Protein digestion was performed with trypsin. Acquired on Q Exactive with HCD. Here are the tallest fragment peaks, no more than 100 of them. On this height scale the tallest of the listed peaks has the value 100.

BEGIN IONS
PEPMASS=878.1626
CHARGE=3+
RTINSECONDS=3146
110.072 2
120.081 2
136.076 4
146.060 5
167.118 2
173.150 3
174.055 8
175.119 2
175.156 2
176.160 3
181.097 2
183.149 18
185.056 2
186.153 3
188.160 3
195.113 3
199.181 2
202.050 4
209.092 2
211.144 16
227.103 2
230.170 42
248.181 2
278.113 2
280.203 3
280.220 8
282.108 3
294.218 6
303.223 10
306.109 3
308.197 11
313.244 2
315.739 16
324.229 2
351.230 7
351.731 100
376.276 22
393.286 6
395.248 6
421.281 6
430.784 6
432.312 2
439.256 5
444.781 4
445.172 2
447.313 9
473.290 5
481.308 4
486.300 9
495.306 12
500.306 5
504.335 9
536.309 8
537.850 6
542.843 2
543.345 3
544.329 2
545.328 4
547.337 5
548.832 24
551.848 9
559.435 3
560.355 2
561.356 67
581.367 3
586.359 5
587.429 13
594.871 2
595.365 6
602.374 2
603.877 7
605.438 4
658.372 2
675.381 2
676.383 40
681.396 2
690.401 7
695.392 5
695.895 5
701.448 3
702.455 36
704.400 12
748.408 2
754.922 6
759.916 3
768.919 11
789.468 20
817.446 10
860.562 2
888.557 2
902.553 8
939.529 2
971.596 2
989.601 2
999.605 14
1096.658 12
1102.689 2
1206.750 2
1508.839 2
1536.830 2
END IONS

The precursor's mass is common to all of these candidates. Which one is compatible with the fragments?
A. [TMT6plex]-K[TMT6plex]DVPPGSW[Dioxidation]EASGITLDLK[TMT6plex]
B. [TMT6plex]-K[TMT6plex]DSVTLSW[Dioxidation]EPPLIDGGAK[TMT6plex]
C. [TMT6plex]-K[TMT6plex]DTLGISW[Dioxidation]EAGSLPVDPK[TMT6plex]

B, i.e. [TMT6plex]-K[TMT6plex]DSVTLSW[Dioxidation]EPPLIDGGAK[TMT6plex]. Matches among the b and y ions: 5 for A, 27 for B and 5 for C.

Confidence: probable
Assigned peaks: 376.276 y1 +K[TMT6plex]; 447.313 y2 +A; 504.335 y3 +G; 561.356 y4 +G; 676.383 y5 +D; 789.468 y6 +I; 902.553 y7 +L; 999.605 y8 +P; 500.306 y8^2; 1096.658 y9 +P; 548.832 y9^2; 587.429 b1 +[TMT6plex]-K[TMT6plex]; 294.218 b1^2; 702.455 b2 +D; 351.731 b2^2; 395.248 b3^2 +S; 888.557 b4 +V; 444.781 b4^2; 989.601 b5 +T; 495.306 b5^2; 1102.689 b6 +L; 551.848 b6^2; 595.365 b7^2 +S; 704.400 b8^2 +W[Dioxidation]; 1536.830 b9 +E; 768.919 b9^2; 817.446 b10^2 +P; 543.345 y4-H2O; 544.329 y4-NH3; 658.372 y5-H2O; 971.596 b5-H2O; 486.300 b5-H2O^2; 542.843 b6-H2O^2; 586.359 b7-H2O^2; 695.392 b8-H2O^2; 759.916 b9-H2O^2; 559.435 a1; 860.562 a4; 1508.839 a9; 167.118 PP-CO internal; 183.149 PL-CO internal; 195.113 PP internal; 209.092 EP-H2O internal; 211.144 PL internal; 227.103 EP internal; 278.113 SW[Dioxidation]-CO internal; 306.109 SW[Dioxidation] internal; 308.197 PPL internal; 324.229 PLI internal; 421.281 PPLI internal; 439.256 PLID internal; 445.172 W[Dioxidation]EP internal; 536.309 PPLID internal; 230.170 cleaved tag; 695.895 b8-H2O^2 iso1